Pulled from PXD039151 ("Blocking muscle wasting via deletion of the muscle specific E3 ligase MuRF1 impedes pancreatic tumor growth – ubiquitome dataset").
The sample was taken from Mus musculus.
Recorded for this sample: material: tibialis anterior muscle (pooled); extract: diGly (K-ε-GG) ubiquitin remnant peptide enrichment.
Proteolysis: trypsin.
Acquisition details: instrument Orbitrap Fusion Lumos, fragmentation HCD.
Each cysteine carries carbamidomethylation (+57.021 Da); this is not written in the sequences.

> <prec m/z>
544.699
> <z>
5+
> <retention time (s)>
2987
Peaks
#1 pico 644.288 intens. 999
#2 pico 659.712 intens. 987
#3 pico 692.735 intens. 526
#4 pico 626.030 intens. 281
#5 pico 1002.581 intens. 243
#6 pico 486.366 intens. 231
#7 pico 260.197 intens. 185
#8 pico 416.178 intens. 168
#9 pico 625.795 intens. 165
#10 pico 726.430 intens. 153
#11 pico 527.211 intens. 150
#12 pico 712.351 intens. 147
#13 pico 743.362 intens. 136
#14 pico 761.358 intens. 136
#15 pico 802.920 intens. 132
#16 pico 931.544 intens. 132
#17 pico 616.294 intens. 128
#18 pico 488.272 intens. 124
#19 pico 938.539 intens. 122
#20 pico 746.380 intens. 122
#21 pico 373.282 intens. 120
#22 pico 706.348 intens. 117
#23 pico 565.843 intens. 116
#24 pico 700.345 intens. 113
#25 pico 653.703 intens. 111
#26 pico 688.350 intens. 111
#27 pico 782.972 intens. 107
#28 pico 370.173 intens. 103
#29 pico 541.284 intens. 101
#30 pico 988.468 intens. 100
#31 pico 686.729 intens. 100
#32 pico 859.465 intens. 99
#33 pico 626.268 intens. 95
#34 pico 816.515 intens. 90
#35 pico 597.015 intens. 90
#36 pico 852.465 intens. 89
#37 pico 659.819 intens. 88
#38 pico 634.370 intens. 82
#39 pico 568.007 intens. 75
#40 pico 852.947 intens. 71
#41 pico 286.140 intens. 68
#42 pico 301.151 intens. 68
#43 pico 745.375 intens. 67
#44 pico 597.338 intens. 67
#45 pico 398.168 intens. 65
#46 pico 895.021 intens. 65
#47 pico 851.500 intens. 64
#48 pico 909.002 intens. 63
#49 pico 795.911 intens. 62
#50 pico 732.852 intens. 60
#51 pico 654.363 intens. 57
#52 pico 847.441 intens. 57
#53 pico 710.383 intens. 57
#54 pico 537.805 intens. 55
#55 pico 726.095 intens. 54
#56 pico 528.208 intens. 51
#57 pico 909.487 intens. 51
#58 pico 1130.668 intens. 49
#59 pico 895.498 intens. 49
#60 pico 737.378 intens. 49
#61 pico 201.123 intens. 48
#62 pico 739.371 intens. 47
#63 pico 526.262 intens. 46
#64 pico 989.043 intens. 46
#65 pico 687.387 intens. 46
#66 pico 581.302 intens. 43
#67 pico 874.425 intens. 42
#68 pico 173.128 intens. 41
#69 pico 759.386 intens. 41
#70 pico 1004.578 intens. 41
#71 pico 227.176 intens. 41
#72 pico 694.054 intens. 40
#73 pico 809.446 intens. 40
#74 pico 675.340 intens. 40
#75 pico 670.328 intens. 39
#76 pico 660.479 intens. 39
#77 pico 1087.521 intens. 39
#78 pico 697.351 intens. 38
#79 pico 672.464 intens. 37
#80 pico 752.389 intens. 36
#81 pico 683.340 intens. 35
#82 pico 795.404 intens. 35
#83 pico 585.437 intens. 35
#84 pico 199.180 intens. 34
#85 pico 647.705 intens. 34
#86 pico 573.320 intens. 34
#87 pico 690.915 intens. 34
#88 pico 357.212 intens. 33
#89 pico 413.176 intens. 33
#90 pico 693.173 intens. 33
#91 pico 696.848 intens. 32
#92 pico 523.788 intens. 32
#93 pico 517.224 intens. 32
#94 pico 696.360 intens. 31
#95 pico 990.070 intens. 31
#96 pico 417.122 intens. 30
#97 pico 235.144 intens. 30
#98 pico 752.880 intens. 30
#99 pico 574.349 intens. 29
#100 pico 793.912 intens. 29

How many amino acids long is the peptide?
Residues: 26.

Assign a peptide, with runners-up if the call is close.
KGDDEVVTSSHLAIHKADGSSVLIIK, firm, 99%

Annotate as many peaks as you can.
{"173.128": "int(VT-CO)", "199.180": "int(LI-CO)", "201.123": "int(VT)", "227.176": "int(LI)", "260.197": "y2", "301.151": "b3", "373.282": "y3", "398.168": "b4-H2O", "413.176": "int(TSSH)", "416.178": "b4", "417.122": "int(GDDE)", "486.366": "y4", "527.211": "b5-H2O", "565.843": "y11++", "568.007": "y16+++", "585.437": "y5", "597.015": "y17+++", "616.294": "a6", "625.795": "b12-H2O++", "626.030": "y18+++", "626.268": "b6-H2O", "634.370": "y12++", "644.288": "b6", "659.712": "y19+++", "670.328": "b13++", "672.464": "y6", "683.340": "b20+++", "690.915": "y13++", "692.735": "y20+++", "712.351": "b21+++", "726.430": "y14++", "743.362": "b7", "745.375": "b22+++", "782.972": "y15++", "795.404": "b15++", "795.911": "b15++ 13C", "816.515": "y8", "851.500": "y16++", "895.021": "y17++", "931.544": "y9", "938.539": "y18++", "1002.581": "y10", "1130.668": "y11"}
Likely also present: LGDVYVNDAFGTAHR [z=3] - b3 286.140, y5 541.284, y6 688.350, y7 759.386, y10 1087.521